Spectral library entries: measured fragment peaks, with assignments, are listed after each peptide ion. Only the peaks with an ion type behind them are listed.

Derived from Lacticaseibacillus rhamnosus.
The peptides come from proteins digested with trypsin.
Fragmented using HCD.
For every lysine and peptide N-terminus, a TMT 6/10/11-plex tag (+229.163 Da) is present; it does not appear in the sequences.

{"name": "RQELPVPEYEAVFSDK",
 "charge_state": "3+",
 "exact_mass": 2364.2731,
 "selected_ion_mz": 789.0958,
 "mz": [120.081, 136.076, 201.087, 227.103, 230.171, 322.190, 364.150, 376.276, 378.732, 390.165, 427.258, 476.793, 519.209, 578.335, 589.840, 590.247, 643.374, 671.371, 671.872, 725.404, 735.895, 756.458, 771.411, 783.431, 820.945, 824.471, 895.512, 924.585, 935.554, 952.580, 1024.553, 1178.678, 1187.618, 1413.716],
 "intensity": [11, 9, 8, 17, 15, 14, 8, 35, 11, 7, 33, 40, 11, 75, 41, 14, 10, 12, 13, 100, 74, 13, 63, 7, 20, 29, 28, 27, 7, 43, 14, 11, 17, 9],
 "assignment": ["Imm-F", "Imm-Y", "int EA", "int PE", "whole tag", "b3^2", "int YEA", "y1", "b4^2", "int PEY", "b5^2", "b6^2", "int PEYE", "y3", "b8^2", "int PEYEA", "b3", "b9^2", "b9^2+i", "y4", "b10^2", "b4", "b11^2", "prec-NH3^3", "b12^2", "y5", "y6", "a6", "b6-NH3", "b6", "y7", "b8", "y8", "y10"]}
How sure: 99%

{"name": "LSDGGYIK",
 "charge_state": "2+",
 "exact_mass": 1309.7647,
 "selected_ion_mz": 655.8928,
 "mz": [230.170, 315.259, 343.255, 376.276, 489.359, 545.313, 646.891, 659.359, 766.467, 794.426, 822.419, 881.496, 935.506, 968.529],
 "intensity": [100, 23, 31, 91, 51, 63, 13, 16, 57, 11, 24, 13, 25, 37],
 "assignment": ["whole tag", "a1", "b1", "y1", "y2", "b3", "prec-H2O^2", "b5", "y5", "a6", "b6", "y6", "b7", "y7"]}
How sure: 99%

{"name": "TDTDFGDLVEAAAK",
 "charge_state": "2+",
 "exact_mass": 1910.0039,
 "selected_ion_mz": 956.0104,
 "mz": [230.170, 331.218, 376.276, 446.246, 447.313, 518.350, 547.291, 589.387, 662.321, 718.430, 809.387, 817.498, 866.411, 930.582, 947.003, 947.505, 981.438, 1094.519, 1102.631, 1193.592, 1194.593, 1249.699, 1322.632, 1364.724, 1393.665, 1464.698, 1535.734],
 "intensity": [85, 18, 62, 72, 46, 32, 14, 47, 100, 30, 12, 15, 6, 44, 27, 45, 80, 20, 22, 23, 24, 29, 24, 9, 17, 19, 16],
 "assignment": ["whole tag", "b1", "y1", "b2", "y2", "y3", "b3", "y4", "b4", "y5", "b5", "y6", "b6", "y7", "prec-H2O^2", "prec-NH3^2", "b7", "b8", "y9", "b9", "b9+i", "y10", "b10", "y11", "b11", "b12", "b13"]}
How sure: 99%

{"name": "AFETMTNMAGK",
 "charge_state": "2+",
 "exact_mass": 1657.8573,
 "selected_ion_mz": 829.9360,
 "mz": [230.170, 273.212, 301.207, 376.275, 420.280, 433.297, 448.276, 504.335, 549.323, 577.318, 635.371, 678.364, 749.415, 809.406, 820.922, 821.427, 821.931, 850.469, 910.449, 981.501, 1024.495, 1082.555, 1155.529, 1156.539, 1211.590, 1226.568, 1358.656],
 "intensity": [100, 18, 48, 20, 9, 47, 21, 30, 11, 36, 16, 23, 15, 19, 13, 27, 33, 24, 13, 17, 18, 23, 8, 9, 17, 10, 16],
 "assignment": ["whole tag", "a1", "b1", "y1", "a2", "y2", "b2", "y3", "a3", "b3", "y4", "b4", "y5", "b5", "prec-H2O^2", "prec-NH3^2", "prec-NH3^2+i", "y6", "b6", "y7", "b7", "y8", "b8", "b8+i", "y9", "b9", "y10"]}
How sure: 99%